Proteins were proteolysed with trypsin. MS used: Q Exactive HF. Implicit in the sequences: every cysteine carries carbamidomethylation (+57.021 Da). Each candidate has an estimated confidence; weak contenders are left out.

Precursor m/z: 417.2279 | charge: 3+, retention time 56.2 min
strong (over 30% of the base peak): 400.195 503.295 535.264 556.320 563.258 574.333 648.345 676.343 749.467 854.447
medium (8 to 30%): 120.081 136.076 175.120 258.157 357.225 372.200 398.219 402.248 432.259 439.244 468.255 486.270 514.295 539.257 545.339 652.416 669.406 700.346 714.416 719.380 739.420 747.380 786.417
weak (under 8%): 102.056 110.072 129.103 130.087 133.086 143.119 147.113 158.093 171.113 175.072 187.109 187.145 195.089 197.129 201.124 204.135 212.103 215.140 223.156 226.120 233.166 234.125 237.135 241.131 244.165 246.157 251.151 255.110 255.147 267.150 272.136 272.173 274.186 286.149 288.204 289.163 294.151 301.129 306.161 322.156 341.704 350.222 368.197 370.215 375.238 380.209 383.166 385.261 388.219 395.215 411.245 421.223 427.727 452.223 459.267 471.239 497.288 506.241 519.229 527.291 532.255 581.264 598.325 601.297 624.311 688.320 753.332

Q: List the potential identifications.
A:
#1 RNEYLATLNR: 0.99

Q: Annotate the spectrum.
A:
- 563.258: b4
- 400.195: b3
- 574.333: y5
- 503.295: y4
- 676.343: b5
- 648.345: a5
- 556.320: y5-H2O
- 535.264: a4
- 136.076: imm. Y
- 402.248: y3
- 372.200: a3
- 175.120: y1
- 669.406: y6-H2O
- 747.380: b6
- 486.270: y4-NH3
- 719.380: a6
- 272.136: y2-NH3
- 289.163: y2
- 383.166: b3-NH3
- 158.093: y1-NH3
- 187.145: internal-TL-CO
- 215.140: internal-TL
- 197.129: internal-TL-H2O
- 102.056: imm. E

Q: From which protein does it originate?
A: protein disulfide-isomerase (TGVEG_249270, A0A125YVQ8, Toxoplasma gondii), residues 438 to 447 (other genes whose proteins hold it: 1).